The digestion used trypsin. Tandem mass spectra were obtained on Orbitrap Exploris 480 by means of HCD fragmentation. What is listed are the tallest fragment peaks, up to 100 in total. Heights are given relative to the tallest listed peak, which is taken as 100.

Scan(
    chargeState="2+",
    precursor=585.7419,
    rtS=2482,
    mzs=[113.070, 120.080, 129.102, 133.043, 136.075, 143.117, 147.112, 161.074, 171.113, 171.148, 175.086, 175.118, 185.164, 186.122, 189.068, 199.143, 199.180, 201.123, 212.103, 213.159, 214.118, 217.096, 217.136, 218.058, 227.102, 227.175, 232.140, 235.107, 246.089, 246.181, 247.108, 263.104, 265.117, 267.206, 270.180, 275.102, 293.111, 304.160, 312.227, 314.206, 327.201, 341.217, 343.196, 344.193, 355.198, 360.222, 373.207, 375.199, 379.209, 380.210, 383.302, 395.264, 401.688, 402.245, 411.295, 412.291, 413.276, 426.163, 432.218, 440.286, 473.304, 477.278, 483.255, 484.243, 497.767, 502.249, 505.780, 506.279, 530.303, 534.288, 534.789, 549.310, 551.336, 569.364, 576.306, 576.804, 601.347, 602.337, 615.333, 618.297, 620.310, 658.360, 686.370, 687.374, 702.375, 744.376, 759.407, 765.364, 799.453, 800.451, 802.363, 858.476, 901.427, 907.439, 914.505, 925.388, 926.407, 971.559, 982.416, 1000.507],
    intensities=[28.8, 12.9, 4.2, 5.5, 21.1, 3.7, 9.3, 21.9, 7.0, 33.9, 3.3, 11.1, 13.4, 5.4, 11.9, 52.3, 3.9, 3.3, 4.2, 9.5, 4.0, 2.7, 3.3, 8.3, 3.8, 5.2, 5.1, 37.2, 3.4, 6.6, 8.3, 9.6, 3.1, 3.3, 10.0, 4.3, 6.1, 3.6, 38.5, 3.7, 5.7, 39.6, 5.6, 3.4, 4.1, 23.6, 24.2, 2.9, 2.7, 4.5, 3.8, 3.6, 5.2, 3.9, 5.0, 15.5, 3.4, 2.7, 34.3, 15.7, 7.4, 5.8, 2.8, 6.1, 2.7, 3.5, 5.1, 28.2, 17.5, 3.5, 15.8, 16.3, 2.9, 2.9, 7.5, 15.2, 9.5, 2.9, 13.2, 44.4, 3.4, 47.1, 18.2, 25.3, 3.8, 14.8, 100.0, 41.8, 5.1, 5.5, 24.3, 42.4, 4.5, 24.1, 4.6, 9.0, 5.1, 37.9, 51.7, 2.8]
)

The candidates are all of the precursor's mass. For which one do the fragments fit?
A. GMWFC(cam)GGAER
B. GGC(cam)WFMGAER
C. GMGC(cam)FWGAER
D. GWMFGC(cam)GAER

Pick C, GMGC(cam)FWGAER.

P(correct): 99%
Fragment ions: 175.118 y1, 304.160 y2, 375.199 y3, 432.218 y4, 618.297 y5, 765.364 y6, 925.388 y7, 982.416 y8, 189.068 b2, 246.089 b3, 161.074 a2, 120.080 Imm-F, 133.043 Imm-C(cam)